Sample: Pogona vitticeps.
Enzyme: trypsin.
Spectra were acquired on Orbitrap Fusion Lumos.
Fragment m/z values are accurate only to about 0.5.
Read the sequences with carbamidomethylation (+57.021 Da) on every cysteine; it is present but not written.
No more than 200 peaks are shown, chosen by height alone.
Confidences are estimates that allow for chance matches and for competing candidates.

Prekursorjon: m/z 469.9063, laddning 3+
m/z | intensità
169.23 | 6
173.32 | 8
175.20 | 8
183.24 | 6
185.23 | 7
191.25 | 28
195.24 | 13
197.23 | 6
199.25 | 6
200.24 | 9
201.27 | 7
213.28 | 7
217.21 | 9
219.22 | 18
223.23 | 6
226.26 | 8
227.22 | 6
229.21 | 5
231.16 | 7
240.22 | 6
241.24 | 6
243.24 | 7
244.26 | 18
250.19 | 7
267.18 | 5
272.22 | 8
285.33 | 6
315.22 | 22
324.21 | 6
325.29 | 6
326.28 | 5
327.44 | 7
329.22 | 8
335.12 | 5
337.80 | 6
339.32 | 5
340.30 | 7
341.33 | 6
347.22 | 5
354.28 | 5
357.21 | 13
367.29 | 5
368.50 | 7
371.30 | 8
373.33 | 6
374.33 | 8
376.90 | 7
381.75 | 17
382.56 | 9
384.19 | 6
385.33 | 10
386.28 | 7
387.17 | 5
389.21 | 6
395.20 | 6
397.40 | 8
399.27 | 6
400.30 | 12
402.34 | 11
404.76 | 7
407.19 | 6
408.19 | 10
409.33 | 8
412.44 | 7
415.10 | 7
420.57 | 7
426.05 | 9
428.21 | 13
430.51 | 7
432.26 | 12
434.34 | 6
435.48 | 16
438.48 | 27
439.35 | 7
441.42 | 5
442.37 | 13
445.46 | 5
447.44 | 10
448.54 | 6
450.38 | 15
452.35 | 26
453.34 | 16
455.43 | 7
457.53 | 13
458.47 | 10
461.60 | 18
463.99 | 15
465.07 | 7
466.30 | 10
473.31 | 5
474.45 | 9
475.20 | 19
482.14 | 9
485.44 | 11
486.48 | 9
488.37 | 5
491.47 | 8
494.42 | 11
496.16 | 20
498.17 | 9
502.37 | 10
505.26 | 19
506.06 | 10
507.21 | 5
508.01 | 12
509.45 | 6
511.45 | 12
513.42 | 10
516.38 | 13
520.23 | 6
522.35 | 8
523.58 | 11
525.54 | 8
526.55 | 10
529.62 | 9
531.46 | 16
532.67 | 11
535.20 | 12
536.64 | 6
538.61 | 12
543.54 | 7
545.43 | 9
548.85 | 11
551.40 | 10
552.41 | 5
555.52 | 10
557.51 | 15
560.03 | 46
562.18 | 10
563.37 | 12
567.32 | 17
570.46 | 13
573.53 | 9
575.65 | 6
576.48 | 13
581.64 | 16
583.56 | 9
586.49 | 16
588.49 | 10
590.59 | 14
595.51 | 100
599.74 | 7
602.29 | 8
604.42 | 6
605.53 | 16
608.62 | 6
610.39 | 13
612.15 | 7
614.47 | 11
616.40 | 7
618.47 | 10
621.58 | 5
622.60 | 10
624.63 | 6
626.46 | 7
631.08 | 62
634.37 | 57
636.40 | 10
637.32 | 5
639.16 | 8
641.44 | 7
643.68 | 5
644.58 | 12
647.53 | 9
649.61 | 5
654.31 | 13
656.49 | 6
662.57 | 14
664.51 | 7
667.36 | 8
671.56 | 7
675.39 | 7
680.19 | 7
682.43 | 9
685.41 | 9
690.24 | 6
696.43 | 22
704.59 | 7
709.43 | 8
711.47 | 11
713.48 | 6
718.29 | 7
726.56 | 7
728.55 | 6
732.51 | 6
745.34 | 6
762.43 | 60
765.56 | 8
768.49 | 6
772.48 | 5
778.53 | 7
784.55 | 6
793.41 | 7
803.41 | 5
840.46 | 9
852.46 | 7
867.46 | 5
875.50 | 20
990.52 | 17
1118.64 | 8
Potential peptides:
  FAAGADIKEMQAR (near certain, 99%)
PTMs: none
Molecular formula: C60H98N18O19S
Explained intensity: 25%
Bonds covered: 11 of 12
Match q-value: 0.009
Neutral mass: 1406.697 Da
Specificity: one end was not made by the enzyme
Annotated peaks:
* 175.20 = y1
* 219.22 = b2
* 329.22 = b4-H2O
* 347.22 = b4
* 357.21 = y3-NH3
* 374.33 = y3
* 381.75 = y6++
* 438.48 = y7++
* 452.35 = b9++
* 505.26 = y4
* 531.46 = y9++
* 560.03 = y10++
* 595.51 = y11++
* 631.08 = y12++
* 634.37 = y5
* 762.43 = y6
* 875.50 = y7
* 990.52 = y8
* 1118.64 = y10